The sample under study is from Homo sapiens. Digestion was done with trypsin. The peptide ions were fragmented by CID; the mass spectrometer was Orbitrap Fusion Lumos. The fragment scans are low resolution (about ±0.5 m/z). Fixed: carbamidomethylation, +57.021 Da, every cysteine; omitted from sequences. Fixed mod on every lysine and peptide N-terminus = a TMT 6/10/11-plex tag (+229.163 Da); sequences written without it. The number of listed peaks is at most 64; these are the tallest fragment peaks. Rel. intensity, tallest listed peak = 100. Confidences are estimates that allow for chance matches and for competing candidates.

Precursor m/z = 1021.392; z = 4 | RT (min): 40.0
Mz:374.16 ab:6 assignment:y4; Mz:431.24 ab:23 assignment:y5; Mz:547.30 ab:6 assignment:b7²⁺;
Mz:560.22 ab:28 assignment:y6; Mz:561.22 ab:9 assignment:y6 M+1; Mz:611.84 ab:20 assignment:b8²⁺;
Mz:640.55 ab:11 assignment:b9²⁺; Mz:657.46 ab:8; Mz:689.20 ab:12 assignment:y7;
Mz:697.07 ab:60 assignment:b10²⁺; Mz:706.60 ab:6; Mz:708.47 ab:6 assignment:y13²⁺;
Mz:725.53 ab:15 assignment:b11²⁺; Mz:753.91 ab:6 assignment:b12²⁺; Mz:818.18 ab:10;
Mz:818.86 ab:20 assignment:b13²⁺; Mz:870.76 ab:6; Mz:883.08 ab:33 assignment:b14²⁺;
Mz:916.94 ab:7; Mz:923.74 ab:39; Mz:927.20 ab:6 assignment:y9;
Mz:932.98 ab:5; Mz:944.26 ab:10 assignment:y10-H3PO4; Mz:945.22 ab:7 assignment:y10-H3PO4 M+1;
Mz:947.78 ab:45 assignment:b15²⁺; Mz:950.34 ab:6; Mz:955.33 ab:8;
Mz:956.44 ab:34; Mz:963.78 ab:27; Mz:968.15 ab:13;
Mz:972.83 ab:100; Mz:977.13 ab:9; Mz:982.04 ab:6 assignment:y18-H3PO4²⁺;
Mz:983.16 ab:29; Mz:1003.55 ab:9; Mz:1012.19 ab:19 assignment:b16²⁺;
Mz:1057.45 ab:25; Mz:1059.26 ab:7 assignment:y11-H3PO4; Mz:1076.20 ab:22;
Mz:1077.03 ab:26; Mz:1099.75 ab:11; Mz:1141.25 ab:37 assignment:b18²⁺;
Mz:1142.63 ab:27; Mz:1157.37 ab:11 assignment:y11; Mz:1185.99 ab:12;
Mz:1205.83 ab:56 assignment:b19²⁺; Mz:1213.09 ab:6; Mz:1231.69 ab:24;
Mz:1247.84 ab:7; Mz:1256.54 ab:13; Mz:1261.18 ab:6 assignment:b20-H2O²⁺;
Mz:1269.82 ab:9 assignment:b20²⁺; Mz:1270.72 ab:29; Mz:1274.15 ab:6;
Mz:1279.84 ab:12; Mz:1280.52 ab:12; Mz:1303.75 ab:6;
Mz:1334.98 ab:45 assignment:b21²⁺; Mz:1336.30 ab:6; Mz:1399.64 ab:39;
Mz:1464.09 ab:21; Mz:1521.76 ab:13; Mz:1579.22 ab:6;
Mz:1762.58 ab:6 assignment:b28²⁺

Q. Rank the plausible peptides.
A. T[Phospho]PQRGDEEGLGGEEEEEEEEEEEDDS[Phospho]AEEGGAAR (confidence 99%)

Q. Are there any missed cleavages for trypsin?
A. Missed cleavage count: 1; located after R4.

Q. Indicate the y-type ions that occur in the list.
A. y4, y5, y6, y7, y9, y11 and y13.